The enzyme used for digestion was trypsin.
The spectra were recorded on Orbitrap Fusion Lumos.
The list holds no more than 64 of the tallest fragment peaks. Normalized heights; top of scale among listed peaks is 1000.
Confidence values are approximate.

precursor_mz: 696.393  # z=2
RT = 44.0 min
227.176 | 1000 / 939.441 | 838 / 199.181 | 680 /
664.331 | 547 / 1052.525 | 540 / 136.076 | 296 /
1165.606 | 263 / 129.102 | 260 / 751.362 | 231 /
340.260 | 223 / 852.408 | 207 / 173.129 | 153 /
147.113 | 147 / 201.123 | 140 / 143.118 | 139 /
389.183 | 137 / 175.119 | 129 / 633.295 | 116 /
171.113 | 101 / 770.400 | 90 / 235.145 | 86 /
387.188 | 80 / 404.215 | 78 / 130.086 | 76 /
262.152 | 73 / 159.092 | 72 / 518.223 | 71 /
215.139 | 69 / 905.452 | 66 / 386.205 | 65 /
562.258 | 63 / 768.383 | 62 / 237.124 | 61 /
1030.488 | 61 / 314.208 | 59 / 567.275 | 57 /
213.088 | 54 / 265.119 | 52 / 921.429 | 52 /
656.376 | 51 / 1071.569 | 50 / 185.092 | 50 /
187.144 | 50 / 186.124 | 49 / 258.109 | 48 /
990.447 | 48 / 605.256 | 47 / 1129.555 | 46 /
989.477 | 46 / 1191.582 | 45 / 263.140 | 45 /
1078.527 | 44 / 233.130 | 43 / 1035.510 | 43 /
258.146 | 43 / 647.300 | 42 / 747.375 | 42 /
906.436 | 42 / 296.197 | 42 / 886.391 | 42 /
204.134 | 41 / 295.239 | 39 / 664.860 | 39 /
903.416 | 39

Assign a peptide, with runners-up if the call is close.
LLIISTSPYQEK (0.99)

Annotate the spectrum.
- 129.102: y1-H2O
- 130.086: y1-NH3
- 136.076: Y immonium
- 147.113: y1
- 173.129: IS-CO internal
- 185.092: SP internal
- 199.181: a2
- 201.123: IS internal
- 227.176: b2
- 258.109: QE internal
- 258.146: y2-H2O
- 296.197: IIS-H2O internal
- 314.208: IIS internal
- 340.260: b3
- 386.205: y3-H2O
- 387.188: y3-NH3
- 389.183: PYQ internal
- 404.215: y3
- 518.223: PYQE internal
- 567.275: y4
- 647.300: y5-NH3
- 664.331: y5
- 751.362: y6
- 852.408: y7
- 921.429: y8-H2O
- 939.441: y8
- 1035.510: y9-NH3
- 1052.525: y9
- 1165.606: y10

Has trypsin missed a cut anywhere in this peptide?
Count: 0.